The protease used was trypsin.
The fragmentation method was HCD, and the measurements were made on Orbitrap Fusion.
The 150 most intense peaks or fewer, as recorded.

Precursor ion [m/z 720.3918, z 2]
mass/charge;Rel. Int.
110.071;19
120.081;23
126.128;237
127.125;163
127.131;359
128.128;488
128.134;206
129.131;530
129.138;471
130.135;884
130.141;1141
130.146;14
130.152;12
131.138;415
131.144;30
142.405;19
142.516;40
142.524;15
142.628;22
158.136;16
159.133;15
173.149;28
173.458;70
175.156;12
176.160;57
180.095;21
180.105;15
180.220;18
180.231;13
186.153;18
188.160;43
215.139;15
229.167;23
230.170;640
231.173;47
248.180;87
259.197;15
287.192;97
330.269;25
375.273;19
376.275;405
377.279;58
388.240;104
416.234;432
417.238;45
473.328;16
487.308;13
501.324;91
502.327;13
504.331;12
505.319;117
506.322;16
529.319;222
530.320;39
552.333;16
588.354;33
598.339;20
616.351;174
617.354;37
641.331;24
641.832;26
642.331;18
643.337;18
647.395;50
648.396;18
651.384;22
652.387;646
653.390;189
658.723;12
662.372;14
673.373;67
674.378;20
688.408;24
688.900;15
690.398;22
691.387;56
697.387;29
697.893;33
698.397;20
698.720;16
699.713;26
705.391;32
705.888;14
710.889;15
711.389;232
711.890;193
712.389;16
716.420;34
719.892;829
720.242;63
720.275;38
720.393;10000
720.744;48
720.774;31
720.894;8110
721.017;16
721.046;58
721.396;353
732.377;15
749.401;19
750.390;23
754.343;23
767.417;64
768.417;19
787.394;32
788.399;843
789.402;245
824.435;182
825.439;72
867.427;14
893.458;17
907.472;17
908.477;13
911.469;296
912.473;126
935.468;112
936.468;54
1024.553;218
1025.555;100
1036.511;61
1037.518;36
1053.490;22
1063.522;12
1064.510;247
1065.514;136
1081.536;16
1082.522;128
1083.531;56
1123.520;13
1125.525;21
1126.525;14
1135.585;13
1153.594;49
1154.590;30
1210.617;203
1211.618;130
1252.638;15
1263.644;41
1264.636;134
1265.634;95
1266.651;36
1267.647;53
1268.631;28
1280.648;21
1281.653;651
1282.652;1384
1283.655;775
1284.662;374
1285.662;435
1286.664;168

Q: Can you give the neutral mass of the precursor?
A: Take the m/z, subtract 1.00728, multiply what remains by 2, and you get 1438.769 Da.

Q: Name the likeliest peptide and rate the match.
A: [+229.1629]-GELSGDFEK[+229.1629]
Estimated confidence: 99%
Alternatives: none found

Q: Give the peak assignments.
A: 120.081 -> imm F, 126.128 -> tag reporter, 127.125 -> tag reporter, 127.131 -> tag reporter, 128.128 -> tag reporter, 128.134 -> tag reporter, 129.131 -> tag reporter, 129.138 -> tag reporter, 130.135 -> tag reporter, 130.141 -> tag reporter, 130.146 -> tag reporter, 131.138 -> tag reporter, 131.144 -> tag reporter, 230.170 -> whole tag, 231.173 -> whole tag M+1, 259.197 -> a1, 287.192 -> b1, 376.275 -> y1, 377.279 -> y1 M+1, 388.240 -> a2, 416.234 -> b2, 417.238 -> b2 M+1, 487.308 -> y2-H2O, 501.324 -> a3, 502.327 -> a3 M+1, 505.319 -> y2, 506.322 -> y2 M+1, 529.319 -> b3, 530.320 -> b3 M+1, 588.354 -> a4, 598.339 -> b4-H2O, 616.351 -> b4, 617.354 -> b4 M+1, 652.387 -> y3, 653.390 -> y3 M+1, 673.373 -> b5, 674.378 -> b5 M+1, 711.389 -> precursor-H2O++, 711.890 -> precursor-H2O++ M+1, 712.389 -> precursor-H2O++ M+2, 720.393 -> precursor++, 720.894 -> precursor++ M+1, 721.396 -> precursor++ M+2, 749.401 -> y4-H2O, 750.390 -> y4-NH3, 767.417 -> y4, 768.417 -> y4 M+1, 788.399 -> b6, 789.402 -> b6 M+1, 824.435 -> y5, 825.439 -> y5 M+1, 893.458 -> y6-H2O, 907.472 -> a7, 908.477 -> a7 M+1, 911.469 -> y6, 912.473 -> y6 M+1, 935.468 -> b7, 936.468 -> b7 M+1, 1024.553 -> y7, 1025.555 -> y7 M+1, 1036.511 -> a8, 1037.518 -> a8 M+1, 1064.510 -> b8, 1065.514 -> b8 M+1, 1135.585 -> y8-H2O, 1153.594 -> y8, 1154.590 -> y8 M+1

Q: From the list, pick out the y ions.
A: y1, y2, y3, y4, y5, y6, y7 and y8.